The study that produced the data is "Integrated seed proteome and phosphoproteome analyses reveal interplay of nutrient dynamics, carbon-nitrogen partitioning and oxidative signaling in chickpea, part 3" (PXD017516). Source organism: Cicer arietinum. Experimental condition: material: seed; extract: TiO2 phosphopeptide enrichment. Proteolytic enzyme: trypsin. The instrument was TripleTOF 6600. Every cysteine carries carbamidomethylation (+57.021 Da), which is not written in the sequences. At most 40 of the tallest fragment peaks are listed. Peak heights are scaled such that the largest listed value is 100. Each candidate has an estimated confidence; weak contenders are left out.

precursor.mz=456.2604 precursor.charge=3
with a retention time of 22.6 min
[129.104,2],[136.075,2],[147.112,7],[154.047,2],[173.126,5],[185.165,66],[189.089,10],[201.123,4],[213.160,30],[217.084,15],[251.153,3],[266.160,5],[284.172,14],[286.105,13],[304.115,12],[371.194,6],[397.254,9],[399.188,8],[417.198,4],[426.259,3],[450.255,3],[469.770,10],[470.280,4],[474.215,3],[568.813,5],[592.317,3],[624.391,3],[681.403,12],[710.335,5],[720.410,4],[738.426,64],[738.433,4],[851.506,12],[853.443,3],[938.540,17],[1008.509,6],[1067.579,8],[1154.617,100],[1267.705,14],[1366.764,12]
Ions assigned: y1 at 147.112, y2 at 284.172, y3 at 397.254, y5 at 624.391, y6 at 681.403, y7 at 738.426, y8 at 851.506, y8^2+ at 426.259, y9 at 938.540, y9^2+ at 469.770, y10 at 1067.579, y11 at 1154.617, y12 at 1267.705, b2 at 213.160, y2-18 at 266.160, y11-18^2+ at 568.813, b9-18 at 853.443, a2 at 185.165, parent-18^3+ at 450.255, parent at 1366.764, internal IS at 201.123, internal SE at 217.084, internal SES-18 at 286.105, internal SES at 304.115, internal ISES at 417.198
Assignment: VISESIGGQVLHK
Conf.: 0.99
Chemical formula: C60H103N17O19 | Theoretical neutral mass: 1365.7616 Da | Intensity explained: 87% | Backbone bonds with an ion: 11 of 12 | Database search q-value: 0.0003 | Protein's organism: Cicer arietinum | Order taken from the database: Q9-V10